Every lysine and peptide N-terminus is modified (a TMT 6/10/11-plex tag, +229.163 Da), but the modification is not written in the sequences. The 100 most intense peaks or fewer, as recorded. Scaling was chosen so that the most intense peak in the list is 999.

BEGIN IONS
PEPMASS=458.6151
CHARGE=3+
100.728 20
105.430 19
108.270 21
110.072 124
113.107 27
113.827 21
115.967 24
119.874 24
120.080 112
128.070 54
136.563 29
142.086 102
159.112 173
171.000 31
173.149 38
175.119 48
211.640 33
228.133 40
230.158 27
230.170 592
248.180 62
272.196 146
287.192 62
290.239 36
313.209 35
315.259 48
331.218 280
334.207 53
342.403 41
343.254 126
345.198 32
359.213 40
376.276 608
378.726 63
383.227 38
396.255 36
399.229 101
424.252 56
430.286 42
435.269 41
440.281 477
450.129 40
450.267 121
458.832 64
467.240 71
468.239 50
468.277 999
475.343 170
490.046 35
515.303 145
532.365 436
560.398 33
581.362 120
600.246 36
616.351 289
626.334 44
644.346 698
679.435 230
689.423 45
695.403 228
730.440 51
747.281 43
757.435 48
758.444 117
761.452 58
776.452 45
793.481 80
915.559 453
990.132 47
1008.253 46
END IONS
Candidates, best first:
- THINFGVK (prob. 99%)
Mods: only the fixed ones | Elemental formula: C58[13C]8H106N14[15N]2O15 | Mass error: +0.1 ppm | Intensity explained: 53% | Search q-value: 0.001 | Organism: Canis lupus | Stretches of unproven order: none
Peak identities:
  110.072 imm. H
  120.080 imm. F
  228.133 int IN
  230.170 tag ion
  331.218 b1
  376.276 y1
  440.281 a2
  450.267 b2-H2O
  468.277 b2
  475.343 y2
  532.365 y3
  581.362 b3
  679.435 y4
  695.403 b4
  776.452 y5-NH3
  793.481 y5

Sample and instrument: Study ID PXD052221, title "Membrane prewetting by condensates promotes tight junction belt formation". Derived from Canis lupus familiaris. Conditions of this sample: strain: MDCK-II. The enzyme used for digestion was trypsin. The spectra were recorded on Orbitrap Fusion Lumos.